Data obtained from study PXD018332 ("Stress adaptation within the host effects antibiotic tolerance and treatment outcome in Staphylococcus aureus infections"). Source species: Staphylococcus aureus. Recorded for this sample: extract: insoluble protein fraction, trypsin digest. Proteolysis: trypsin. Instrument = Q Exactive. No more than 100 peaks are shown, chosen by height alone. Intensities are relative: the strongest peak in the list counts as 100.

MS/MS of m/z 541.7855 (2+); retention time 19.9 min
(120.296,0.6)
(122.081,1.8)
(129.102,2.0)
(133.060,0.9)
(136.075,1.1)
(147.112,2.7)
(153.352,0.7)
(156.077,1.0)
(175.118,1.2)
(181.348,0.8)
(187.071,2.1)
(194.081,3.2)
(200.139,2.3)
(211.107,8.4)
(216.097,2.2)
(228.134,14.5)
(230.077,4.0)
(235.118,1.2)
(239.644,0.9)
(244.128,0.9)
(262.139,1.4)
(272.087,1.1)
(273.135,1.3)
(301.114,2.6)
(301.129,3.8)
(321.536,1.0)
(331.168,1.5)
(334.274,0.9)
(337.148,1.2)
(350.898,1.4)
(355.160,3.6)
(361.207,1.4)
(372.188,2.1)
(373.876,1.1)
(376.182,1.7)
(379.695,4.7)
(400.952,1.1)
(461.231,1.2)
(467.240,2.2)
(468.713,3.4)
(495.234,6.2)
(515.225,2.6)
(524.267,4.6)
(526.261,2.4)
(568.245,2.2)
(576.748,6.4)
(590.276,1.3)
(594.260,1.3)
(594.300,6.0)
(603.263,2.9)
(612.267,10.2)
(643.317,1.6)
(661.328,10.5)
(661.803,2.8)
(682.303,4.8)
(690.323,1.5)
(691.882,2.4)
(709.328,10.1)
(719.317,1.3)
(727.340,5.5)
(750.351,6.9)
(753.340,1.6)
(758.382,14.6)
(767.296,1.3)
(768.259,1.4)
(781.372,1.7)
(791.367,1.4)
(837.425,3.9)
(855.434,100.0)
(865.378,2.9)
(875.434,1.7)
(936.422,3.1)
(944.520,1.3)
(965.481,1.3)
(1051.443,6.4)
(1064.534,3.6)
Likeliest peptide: VQPPHYVDK
Assignment confidence: confident, 99%
Formula: C50H75N13O14 | Calculated monoisotopic mass: 1081.5556 Da | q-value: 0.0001 | Protein: Putative dipeptidase SAV1751 (SAV1751, Q7A2R1) | Location: 380-388 | Organism: Staphylococcus aureus | Precursor neutral mass: 1081.556 Da
Peak assignments: 147.112 is y1, 262.139 is y2, 361.207 is y3, 524.267 is y4, 661.328 is y5, 331.168 is y5++, 758.382 is y6, 379.695 is y6++, 855.434 is y7, 228.134 is b2, 129.102 is y1-H2O, 244.128 is y2-H2O, 643.317 is y5-H2O, 837.425 is y7-H2O, 965.481 is y8-H2O, 211.107 is b2-NH3, 200.139 is a2, 235.118 is int PH, 273.135 is int HY-CO, 301.129 is int HY, 495.234 is int PPHY, 515.225 is int HYVD, 594.300 is int PPHYV, 709.328 is int PPHYVD, 136.075 is imm Y